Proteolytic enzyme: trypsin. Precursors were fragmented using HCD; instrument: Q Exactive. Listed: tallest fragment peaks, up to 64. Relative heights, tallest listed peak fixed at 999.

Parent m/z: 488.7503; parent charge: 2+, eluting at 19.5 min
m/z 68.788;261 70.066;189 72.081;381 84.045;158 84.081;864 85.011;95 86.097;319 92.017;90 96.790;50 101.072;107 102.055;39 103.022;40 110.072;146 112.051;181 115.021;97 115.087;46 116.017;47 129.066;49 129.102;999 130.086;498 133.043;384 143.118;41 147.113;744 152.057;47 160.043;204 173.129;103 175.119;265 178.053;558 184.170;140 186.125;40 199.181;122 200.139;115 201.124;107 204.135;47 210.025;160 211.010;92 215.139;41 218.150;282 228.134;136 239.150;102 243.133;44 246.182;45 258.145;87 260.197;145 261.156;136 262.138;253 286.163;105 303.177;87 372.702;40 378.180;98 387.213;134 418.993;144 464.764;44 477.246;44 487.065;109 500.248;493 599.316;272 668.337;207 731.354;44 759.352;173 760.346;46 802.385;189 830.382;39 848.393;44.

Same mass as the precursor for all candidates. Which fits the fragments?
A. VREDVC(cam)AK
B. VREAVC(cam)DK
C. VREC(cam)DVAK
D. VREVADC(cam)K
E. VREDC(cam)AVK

A
Ion matches (b and y): 8 for A, 3 for B, 4 for C, 2 for D and 5 for E.

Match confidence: 0.95
Ions assigned: 72.081 = Imm-V, 84.045 = Imm-E-H2O, 84.081 = Imm-K-NH3, 102.055 = Imm-E, 129.102 = y(1)-H2O, 130.086 = y(1)-NH3, 133.043 = Imm-C(cam), 147.113 = y(1), 200.139 = y(2)-H2O, 201.124 = y(2)-NH3, 218.150 = y(2), 239.150 = b(2)-NH3, 378.180 = y(3), 477.246 = y(4), 500.248 = b(4), 599.316 = b(5), 731.354 = a(6), 759.352 = b(6), 802.385 = a(7), 830.382 = b(7)